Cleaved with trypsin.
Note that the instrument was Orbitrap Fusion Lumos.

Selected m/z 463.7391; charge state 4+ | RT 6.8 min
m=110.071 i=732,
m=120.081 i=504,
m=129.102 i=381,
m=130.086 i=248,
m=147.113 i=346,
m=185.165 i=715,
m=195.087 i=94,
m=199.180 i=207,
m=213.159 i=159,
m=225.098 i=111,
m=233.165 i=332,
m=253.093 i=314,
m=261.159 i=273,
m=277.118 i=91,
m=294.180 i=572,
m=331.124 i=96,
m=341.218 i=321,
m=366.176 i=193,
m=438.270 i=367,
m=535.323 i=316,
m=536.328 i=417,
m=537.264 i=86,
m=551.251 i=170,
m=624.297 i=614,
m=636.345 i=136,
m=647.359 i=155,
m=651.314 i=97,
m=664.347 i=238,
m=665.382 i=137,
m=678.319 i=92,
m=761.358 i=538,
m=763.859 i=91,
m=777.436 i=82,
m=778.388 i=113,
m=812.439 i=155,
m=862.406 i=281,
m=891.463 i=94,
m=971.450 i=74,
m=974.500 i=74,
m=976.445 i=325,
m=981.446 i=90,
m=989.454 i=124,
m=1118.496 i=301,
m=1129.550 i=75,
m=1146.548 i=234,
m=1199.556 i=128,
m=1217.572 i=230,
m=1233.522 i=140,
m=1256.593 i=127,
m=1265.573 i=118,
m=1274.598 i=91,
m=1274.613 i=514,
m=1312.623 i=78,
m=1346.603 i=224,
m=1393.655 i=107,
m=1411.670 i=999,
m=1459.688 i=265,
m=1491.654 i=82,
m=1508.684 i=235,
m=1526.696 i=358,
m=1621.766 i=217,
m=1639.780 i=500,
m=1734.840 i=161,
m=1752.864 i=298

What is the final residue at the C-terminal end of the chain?
K (lysine).

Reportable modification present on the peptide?
No, none.

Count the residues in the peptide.
Its length is 17 residues.

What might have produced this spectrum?
VLLDHGAGINTHSNEFK (99%)

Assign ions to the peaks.
110.071 imm(H) | 120.081 imm(F) | 129.102 y1-H2O | 130.086 y1-NH3 | 147.113 y1 | 185.165 a2 | 195.087 int(HG) | 213.159 b2 | 225.098 int(HS) | 253.093 int(DH) | 277.118 int(EF) | 294.180 y2 | 331.124 int(SNE) | 366.176 int(LDH) | 537.264 y4 | 624.297 y5 | 761.358 y6 | 763.859 y14^2 | 862.406 y7 | 976.445 y8 | 1146.548 y10 | 1256.593 y12-H2O | 1274.613 y12 | 1393.655 y13-H2O | 1411.670 y13 | 1508.684 y14-H2O | 1526.696 y14 | 1621.766 y15-H2O | 1639.780 y15 | 1734.840 y16-H2O | 1752.864 y16

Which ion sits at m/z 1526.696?
m/z 1526.696 is y14: the last 14 residues (DHGAGINTHSNEFK), charge 1+.